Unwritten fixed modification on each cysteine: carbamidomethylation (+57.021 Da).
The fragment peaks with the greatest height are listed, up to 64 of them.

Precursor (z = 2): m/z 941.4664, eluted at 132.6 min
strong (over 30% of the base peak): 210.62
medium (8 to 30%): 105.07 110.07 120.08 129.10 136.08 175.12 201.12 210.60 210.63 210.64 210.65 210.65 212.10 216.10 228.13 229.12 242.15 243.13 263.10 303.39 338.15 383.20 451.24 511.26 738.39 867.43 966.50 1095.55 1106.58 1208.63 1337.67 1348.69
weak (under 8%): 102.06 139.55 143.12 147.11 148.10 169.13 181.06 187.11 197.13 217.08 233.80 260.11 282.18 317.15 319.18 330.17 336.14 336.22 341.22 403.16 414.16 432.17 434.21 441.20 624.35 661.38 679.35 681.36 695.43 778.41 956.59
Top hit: SQTDLELEVENLGAHLN (secure, 99%)
Mods: none
Theoretical neutral mass: 1880.9116 Da
Error: +3.5 ppm
Share of listed intensity explained: 28%
Bond coverage: 12 of 16
Protein: Mitochondrial-processing peptidase subunit beta (UQCR-C1, Q9VFF0)
Position in protein: 98-114
Peak annotations: 102.06 -> imm(E), 110.07 -> imm(H), 216.10 -> b2, 228.13 -> y2-H2O, 229.12 -> y2-NH3, 242.15 -> internal LGA, 317.15 -> b3, 330.17 -> internal TDL, 383.20 -> y3, 414.16 -> b4-H2O, 432.17 -> b4, 511.26 -> y5, 624.35 -> y6, 738.39 -> y7, 867.43 -> y8, 966.50 -> y9, 1095.55 -> y10, 1208.63 -> y11, 1337.67 -> y12

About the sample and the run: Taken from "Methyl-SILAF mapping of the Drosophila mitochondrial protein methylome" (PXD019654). The sample derives from Drosophila melanogaster. The digest was prepared with trypsin. Fragment ions were generated by HCD.